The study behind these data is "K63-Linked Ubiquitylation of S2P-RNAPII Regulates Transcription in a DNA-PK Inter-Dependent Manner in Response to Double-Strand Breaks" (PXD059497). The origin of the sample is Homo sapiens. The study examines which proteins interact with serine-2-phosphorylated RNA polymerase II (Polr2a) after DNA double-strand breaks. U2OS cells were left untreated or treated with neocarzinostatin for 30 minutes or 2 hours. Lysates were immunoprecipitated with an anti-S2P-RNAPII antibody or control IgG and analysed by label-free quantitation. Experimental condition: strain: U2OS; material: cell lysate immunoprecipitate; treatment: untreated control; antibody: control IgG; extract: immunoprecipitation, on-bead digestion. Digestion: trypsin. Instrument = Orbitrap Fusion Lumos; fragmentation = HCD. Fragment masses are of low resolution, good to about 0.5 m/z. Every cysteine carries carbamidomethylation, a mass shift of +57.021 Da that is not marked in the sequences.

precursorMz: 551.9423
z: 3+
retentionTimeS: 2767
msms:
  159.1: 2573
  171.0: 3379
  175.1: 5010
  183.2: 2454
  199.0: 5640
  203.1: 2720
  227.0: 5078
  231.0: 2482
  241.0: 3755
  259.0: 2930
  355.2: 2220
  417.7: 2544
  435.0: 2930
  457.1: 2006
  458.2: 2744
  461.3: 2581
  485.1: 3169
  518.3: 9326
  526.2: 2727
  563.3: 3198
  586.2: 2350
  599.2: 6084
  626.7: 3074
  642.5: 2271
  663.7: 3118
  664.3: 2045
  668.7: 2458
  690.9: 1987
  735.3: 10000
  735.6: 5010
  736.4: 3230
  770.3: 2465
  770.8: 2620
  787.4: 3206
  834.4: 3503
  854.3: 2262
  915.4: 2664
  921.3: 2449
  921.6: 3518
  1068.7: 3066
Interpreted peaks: {"175.1": "y(1)", "435.0": "y(3)", "563.3": "y(4)", "735.3": "y(6)", "834.4": "y(7)", "417.7": "y(7)(2+)", "921.6": "y(8)", "461.3": "y(8)(2+)", "1068.7": "y(9)", "599.2": "y(10)(2+)", "663.7": "y(11)(2+)", "518.3": "y(13)(3+)", "199.0": "b(2)", "457.1": "b(4)", "586.2": "b(5)", "171.0": "a(2)", "526.2": "y(9)-NH3(2+) or y(9)-H2O(2+)"}
Candidate sequences:
1. TPEEEFSVGDKLFR (prob. 0.99)
Elemental formula: C74H112N18O25; Precursor mass error: +0.3 ppm; Intensity explained: 52%; Bonds covered: 11 of 13; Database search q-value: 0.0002; Organism: Homo sapiens; Observed mass: 1652.805 Da; Order not shown by the fragments: G9-D10, L12-F13